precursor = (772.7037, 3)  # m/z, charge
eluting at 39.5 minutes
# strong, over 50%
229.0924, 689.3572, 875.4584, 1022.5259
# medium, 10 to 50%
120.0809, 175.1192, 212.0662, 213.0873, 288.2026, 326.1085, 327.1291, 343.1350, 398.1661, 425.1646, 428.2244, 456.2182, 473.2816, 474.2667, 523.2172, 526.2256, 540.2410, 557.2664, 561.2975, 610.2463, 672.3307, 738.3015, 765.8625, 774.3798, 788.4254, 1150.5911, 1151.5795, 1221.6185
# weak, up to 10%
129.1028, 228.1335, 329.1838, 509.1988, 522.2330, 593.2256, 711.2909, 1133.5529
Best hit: NNNLTPDPDNAQFSVQSGEIR (99%)
Mods: none
Theoretical neutral mass: 2315.0778 Da
Precursor mass error: +4.9 ppm
Share of listed intensity explained: 90%
Stretches of unproven order: P6-D7, P8-N10, G18-E19
Assignments: {"y1 +R": 175.1192, "y2 +I": 288.2026, "y4 +GE": 474.2667, "y5 +S": 561.2975, "y6 +Q": 689.3572, "y7 +V": 788.4254, "y8 +S": 875.4584, "y9 +F": 1022.5259, "y10 +Q": 1150.5911, "y11 +A": 1221.6185, "y14 2+ +PDN": 774.3798, "b2 +NN": 229.0924, "b3 +N": 343.1350, "b4 +L": 456.2182, "b5 +T": 557.2664, "y6-NH3": 672.3307, "y10-NH3": 1133.5529, "y14-NH3 2+": 765.8625, "b2-NH3": 212.0662, "b3-NH3": 326.1085, "b5-NH3": 540.2410, "a4": 428.2244, "internal PD": 213.0873, "internal NL": 228.1335, "internal PDN": 327.1291, "internal NLT": 329.1838, "internal PDNA": 398.1661, "internal PDPD": 425.1646, "internal PDNAQ": 526.2256, "internal PDPDNA": 610.2463, "immonium F": 120.0809}

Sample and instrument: Protease for the digest: trypsin. Acquired on Q Exactive with HCD.